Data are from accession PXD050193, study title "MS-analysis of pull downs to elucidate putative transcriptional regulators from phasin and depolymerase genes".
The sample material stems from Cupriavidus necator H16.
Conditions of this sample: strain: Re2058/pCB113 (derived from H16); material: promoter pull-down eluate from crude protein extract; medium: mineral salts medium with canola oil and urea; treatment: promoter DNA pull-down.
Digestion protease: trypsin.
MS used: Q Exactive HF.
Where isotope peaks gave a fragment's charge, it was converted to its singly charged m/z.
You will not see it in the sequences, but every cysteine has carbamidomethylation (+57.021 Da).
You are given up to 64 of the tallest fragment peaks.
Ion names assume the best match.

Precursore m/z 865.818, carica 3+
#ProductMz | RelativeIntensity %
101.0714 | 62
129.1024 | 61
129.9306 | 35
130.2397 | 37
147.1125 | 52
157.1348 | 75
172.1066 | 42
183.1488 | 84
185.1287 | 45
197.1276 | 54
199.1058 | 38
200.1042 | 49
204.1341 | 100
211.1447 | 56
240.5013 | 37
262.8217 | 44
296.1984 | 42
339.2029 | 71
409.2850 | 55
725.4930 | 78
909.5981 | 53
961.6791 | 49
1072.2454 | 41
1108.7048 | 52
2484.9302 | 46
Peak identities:
101.0714 → Imm-Q
129.1024 → y1-H2O
147.1125 → y1
157.1348 → a2
185.1287 → b2
204.1341 → y2
296.1984 → internal PVV
339.2029 → internal PIQ
725.4930 → y7
909.5981 → y9
1108.7048 → y11
Peptide candidates:
* ALSEQGYTTPTPIQAQAIPVVLIGK (90%)
PTMs: none; Molecular formula: C118H195N29O36; Matched intensity: 51%; Backbone bonds with an ion: 6 of 24; Species: Cupriavidus necator; Order not shown by the fragments: A1-L2, S3-Q14, A15-Q16, A17-I18, P19-I23